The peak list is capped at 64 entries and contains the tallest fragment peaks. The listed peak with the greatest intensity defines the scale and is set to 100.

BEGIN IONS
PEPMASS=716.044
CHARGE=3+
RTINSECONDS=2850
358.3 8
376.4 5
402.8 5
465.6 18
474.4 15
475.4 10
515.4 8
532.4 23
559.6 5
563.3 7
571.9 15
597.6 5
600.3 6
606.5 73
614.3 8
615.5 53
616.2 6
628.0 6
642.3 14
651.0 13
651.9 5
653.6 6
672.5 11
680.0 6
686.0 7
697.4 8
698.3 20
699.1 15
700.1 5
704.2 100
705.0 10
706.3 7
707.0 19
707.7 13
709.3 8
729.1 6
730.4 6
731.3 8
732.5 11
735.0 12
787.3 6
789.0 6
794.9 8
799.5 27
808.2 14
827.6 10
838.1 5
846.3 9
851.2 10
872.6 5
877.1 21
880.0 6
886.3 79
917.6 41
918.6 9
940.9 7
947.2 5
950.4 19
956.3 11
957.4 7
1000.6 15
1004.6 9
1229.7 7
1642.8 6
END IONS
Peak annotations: y3 +QTK 376.4, y5 +GV 532.4, y7 +AQ 731.3, y8 +D 846.3, y9++ +T 474.4, y10 +G 1004.6, y13 +PGA 1229.7, y13++ 615.5, y14++ +E 680.0, y15++ +T 730.4, b9 917.6, b12++ +PGA 571.9, b13++ +G 600.3, b14++ +T 651.0, b17++ +DAQ 808.2, b19++ +GV 886.3, b20++ +Q 950.4, y3-H2O 358.3, y5-NH3 515.4, y13-H2O++ 606.5, y18-H2O++ 880.0, b16-H2O++ 735.0, b18-H2O++ 827.6, b19-H2O++ 877.1, b21++ or y21-H2O++ 1000.6, b9 isotope 918.6
Proposed sequence: KLGAFGLTEPGAGTDAQGVQTK 99%
Mods: none
Theoretical neutral mass: 2145.1066 Da
Matched intensity: 53%
Bonds covered: 10 of 21
Precursor neutral mass: 2145.110 Da

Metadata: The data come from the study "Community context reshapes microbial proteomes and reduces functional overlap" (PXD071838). Proteolysis was carried out with trypsin. MS2 fragmentation method: CID. MS2 resolution: low (0.5 m/z tolerance).